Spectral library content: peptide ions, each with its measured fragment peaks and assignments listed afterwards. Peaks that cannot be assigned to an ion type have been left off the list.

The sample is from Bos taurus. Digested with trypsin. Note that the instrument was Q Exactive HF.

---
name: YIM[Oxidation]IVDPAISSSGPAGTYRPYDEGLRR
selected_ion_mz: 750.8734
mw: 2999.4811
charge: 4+
peak_list:
- [249.159, 631, "a2"]
- [277.154, 232, "b2"]
- [315.689, 540, "y5 2+"]
- [360.193, 992, "b3-CH4SO"]
- [424.189, 899, "b3"]
- [537.273, 379, "b4"]
- [630.365, 226, "y5"]
- [656.990, 280, "y18 3+"]
- [741.866, 204, "y12 2+"]
- [789.055, 316, "y22 3+"]
- [789.389, 637, "y22 3+ isotope"]
- [822.078, 362, "y23 3+"]
- [825.913, 379, "y14 2+"]
- [854.424, 322, "y15 2+"]
- [854.930, 392, "y15 2+ isotope"]
- [889.433, 199, "y16-NH3 2+"]
- [919.450, 314, "b8"]
- [941.462, 458, "y17 2+"]
- [975.967, 375, "y18-H2O 2+"]
- [976.468, 523, "y18-NH3 2+"]
- [984.978, 999, "y18 2+"]
- [1032.529, 225, "b9"]
- [1041.516, 497, "y19 2+"]
- [1077.032, 169, "y20 2+"]
- [1116.541, 227, "y21-H2O 2+"]
- [1117.056, 203, "y21-NH3 2+"]
- [1125.562, 391, "y21 2+"]
- [1183.075, 167, "y22 2+"]
P(correct): 90%

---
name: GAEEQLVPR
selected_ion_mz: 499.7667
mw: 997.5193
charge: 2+
peak_list:
- [70.066, 259, "Imm-P"]
- [72.081, 323, "Imm-V"]
- [84.045, 176, "Imm-E-H2O"]
- [86.097, 999, "Imm-L/I"]
- [101.071, 417, "a2"]
- [102.055, 444, "Imm-E"]
- [129.066, 493, "b2"]
- [173.092, 123, "int AE-CO"]
- [175.118, 577, "y1"]
- [183.077, 117, "int AE-H2O"]
- [201.087, 132, "int AE"]
- [241.081, 131, "int EE-H2O"]
- [255.146, 79, "y2-NH3"]
- [258.108, 189, "b3"]
- [259.092, 102, "int EE"]
- [272.171, 945, "y2"]
- [369.139, 204, "b4-H2O"]
- [371.240, 374, "y3"]
- [484.323, 345, "y4"]
- [612.382, 299, "y5"]
- [741.425, 203, "y6"]
P(correct): 99%